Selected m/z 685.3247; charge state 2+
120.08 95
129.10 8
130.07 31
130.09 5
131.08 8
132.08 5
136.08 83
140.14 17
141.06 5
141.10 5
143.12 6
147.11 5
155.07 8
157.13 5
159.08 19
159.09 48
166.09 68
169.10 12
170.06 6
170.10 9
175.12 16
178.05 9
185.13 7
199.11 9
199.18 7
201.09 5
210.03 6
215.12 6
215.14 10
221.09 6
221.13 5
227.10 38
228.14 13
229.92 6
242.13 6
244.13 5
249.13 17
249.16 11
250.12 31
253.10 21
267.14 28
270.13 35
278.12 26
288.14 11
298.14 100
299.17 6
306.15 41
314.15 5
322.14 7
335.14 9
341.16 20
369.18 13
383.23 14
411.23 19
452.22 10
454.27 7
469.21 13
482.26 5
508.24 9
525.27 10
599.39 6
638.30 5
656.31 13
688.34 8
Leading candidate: WTAPEAINYGTF
Est. probability: 0.65
Neutral mass: 1368.635 Da
Labelled peaks:
120.08 95 F immonium
129.10 8 ?
130.07 31 ?
130.09 5 ?
131.08 8 int. GT-CO
132.08 5 ?
136.08 83 Y immonium
140.14 17 ?
141.06 5 ?
141.10 5 int. AP-CO
143.12 6 ?
147.11 5 ?
155.07 8 ?
157.13 5 int. AI-CO
159.08 19 int. GT
159.09 48 W immonium
166.09 68 y1
169.10 12 int. AP
170.06 6 ?
170.10 9 ?
175.12 16 ?
178.05 9 ?
185.13 7 int. AI
199.11 9 ?
199.18 7 ?
201.09 5 int. EA
210.03 6 ?
215.12 6 ?
215.14 10 ?
221.09 6 int. YG
221.13 5 ?
227.10 38 int. PE
228.14 13 int. IN
229.92 6 ?
242.13 6 ?
244.13 5 ?
249.13 17 y2-H2O
249.16 11 ?
250.12 31 int. NY-CO
253.10 21 ?
267.14 28 y2
270.13 35 b2-H2O
278.12 26 int. NY
288.14 11 b2
298.14 100 int. APE
299.17 6 int. AIN
306.15 41 y3-H2O
314.15 5 ?
322.14 7 ?
335.14 9 int. NYG
341.16 20 b3-H2O
369.18 13 int. APEA
383.23 14 ?
411.23 19 ?
452.22 10 ?
454.27 7 ?
469.21 13 y4-H2O
482.26 5 ?
508.24 9 ?
525.27 10 ?
599.39 6 ?
638.30 5 b6-H2O
656.31 13 b6
688.34 8 ?

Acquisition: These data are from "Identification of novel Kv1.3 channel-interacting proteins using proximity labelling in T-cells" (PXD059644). The origin of the sample is Homo sapiens. Conditions of this sample: strain: Jurkat clone E6-1; material: cells; medium: RPMI-1640 with 10% FBS. The protease used was trypsin. The instrument used was Q Exactive. These are deconvoluted peaks, so an ion of higher charge, the precursor included, can appear at its 1+ m/z.